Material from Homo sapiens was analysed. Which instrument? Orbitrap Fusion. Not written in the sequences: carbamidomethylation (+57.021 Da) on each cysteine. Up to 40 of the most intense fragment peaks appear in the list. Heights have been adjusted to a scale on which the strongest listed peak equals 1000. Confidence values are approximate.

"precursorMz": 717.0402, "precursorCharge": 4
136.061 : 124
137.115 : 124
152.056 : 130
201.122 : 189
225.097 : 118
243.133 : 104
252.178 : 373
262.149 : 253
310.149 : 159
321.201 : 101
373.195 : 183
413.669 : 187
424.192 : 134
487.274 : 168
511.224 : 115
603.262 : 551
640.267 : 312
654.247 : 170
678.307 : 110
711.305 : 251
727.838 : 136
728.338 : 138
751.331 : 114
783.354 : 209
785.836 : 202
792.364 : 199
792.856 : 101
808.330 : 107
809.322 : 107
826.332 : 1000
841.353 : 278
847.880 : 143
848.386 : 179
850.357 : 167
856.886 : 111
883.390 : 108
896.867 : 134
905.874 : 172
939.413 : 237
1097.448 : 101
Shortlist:
- TAHNSEADLEES(ph)FNEHELEPSS(ph)PK(+8)	95%
Modified residues: phosphorylation on S12, phosphorylation on S22 and a heavy SILAC label on K24
Calculated monoisotopic mass: 2864.1307 Da
Precursor mass error: +0.4 ppm
Bonds covered: 10 of 23
From protein: PHD finger protein 6 (PHF6, Q8IWS0)
Location: 134-157
Order not fixed by the main ion series: T1-H3, E10-S12, F13-E19, P20-S22, P23-K24
Ions assigned:
252.178 y2
603.262 y5
751.331 y12++
310.149 b3
424.192 b4
511.224 b5
640.267 b6
711.305 b7
826.332 b8
413.669 b8++
939.413 b9
137.115 y1-H2O
321.201 y3-H3PO4
785.836 y13-H3PO4++
850.357 y14-H3PO4++
243.133 int LE